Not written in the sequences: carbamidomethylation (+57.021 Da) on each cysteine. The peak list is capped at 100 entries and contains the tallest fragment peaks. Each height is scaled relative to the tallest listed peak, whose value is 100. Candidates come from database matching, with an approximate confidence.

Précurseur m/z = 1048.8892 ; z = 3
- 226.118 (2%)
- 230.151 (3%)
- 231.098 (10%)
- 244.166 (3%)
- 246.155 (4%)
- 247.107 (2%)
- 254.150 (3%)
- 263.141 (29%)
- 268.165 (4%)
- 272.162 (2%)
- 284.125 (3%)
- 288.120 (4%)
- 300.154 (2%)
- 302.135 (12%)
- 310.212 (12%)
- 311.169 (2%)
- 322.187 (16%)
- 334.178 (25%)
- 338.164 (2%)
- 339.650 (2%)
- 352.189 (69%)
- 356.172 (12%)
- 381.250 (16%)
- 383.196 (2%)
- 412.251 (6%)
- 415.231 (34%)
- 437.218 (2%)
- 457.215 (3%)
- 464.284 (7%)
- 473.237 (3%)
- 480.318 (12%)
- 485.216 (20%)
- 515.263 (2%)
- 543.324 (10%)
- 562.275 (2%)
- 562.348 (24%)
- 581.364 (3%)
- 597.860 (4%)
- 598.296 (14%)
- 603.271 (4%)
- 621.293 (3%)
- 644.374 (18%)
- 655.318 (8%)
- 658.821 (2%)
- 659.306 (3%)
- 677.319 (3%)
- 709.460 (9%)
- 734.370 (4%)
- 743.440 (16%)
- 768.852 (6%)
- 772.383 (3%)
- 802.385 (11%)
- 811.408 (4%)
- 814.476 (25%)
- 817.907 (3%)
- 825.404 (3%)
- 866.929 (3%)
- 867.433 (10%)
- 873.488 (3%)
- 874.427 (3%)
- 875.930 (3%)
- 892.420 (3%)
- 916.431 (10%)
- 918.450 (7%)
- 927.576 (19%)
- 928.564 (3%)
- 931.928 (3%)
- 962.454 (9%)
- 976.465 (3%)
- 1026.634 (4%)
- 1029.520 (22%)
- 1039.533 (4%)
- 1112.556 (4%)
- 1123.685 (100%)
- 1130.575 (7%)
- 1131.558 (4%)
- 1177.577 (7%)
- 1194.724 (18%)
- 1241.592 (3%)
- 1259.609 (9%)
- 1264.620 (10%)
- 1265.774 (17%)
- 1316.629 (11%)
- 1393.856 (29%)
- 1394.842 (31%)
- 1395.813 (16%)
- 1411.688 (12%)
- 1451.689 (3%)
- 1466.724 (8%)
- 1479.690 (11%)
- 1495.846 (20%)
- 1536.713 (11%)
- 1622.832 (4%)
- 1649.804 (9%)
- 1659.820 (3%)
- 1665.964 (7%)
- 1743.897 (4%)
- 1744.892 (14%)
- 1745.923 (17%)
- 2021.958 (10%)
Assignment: AFHELGFNITEGYGLTEAAPVLAVTKPGNK
Conf.: very strong
Modified residues: none | Error: +5.3 ppm | Share of listed intensity explained: 63% | Bonds covered: 24 of 29 | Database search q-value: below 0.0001 | Taxon: Myxococcus xanthus | Measured neutral mass: 3143.646 Da
Fragment matches: internal-TK at 230.151, internal-TE at 231.098, internal-APV at 268.165, y_5++ at 272.162, internal-TEA-H2O at 284.125, internal-TEG at 288.120, internal-ELG at 300.154, internal-TEA at 302.135, internal-PVL at 310.212, internal-YGL at 334.178, b_3-H2O+ at 338.164, b_3+ at 356.172, internal-APVL at 381.250, y_4+ at 415.231, internal-HELG at 437.218, y_9++ at 464.284, internal-PVLAV at 480.318, b_4+ at 485.216, b_9++ at 515.263, y_5+ at 543.324, y_11++ at 562.348, internal-PVLAVT at 581.364, y_12++ at 597.860, b_5+ at 598.296, b_11-H2O++ at 621.293, y_6+ at 644.374, b_6+ at 655.318, b_12++ at 658.821, y_7+ at 743.440, b_14++ at 768.852, b_7+ at 802.385, y_8+ at 814.476, b_15++ at 825.404, b_16-H2O++ at 866.929, b_16++ at 875.930, b_8+ at 916.431, y_9+ at 927.576, b_17-NH3++ at 931.928, y_10+ at 1026.634, b_9+ at 1029.520, b_10-H2O+ at 1112.556, y_11+ at 1123.685, b_10+ at 1130.575, y_12+ at 1194.724, b_11-H2O+ at 1241.592, b_11+ at 1259.609, y_13+ at 1265.774, b_12+ at 1316.629, a_13+ at 1451.689, b_13+ at 1479.690, y_15+ at 1495.846, b_14+ at 1536.713, b_15+ at 1649.804, y_17+ at 1665.964, b_19+ at 2021.958

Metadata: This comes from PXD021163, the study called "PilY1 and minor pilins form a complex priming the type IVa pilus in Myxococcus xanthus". Taxon: Myxococcus xanthus DK 1622. The sample: strain: DK1622 derivative. The peptides come from proteins digested with trypsin. Mass spectrometer used: Q Exactive.